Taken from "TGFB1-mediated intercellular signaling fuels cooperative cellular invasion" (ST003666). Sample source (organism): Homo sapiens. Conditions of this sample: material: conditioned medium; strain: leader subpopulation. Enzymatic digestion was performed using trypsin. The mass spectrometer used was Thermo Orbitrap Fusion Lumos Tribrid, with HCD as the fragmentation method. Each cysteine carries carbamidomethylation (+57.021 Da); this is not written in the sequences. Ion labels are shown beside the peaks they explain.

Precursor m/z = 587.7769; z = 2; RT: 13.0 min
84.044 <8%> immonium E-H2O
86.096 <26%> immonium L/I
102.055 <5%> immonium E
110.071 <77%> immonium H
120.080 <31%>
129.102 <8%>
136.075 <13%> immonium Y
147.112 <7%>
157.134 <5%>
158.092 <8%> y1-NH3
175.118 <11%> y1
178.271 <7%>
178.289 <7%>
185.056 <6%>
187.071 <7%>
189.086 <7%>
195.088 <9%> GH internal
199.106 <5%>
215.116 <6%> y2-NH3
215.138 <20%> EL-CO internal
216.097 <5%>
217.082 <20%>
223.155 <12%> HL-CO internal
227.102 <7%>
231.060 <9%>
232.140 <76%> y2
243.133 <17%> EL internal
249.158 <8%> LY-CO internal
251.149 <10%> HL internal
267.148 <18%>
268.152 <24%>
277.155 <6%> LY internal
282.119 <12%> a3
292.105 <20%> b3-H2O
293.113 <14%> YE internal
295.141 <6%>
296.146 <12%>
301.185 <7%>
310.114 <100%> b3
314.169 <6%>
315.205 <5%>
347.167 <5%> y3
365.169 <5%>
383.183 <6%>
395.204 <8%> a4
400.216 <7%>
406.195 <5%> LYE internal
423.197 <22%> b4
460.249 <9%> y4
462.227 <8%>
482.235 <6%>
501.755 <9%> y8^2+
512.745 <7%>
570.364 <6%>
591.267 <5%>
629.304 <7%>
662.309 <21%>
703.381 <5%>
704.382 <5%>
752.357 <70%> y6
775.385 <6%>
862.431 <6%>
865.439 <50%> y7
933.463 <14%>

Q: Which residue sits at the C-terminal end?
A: R (arginine).

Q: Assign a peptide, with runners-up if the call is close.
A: DGHLYELDGR (99%)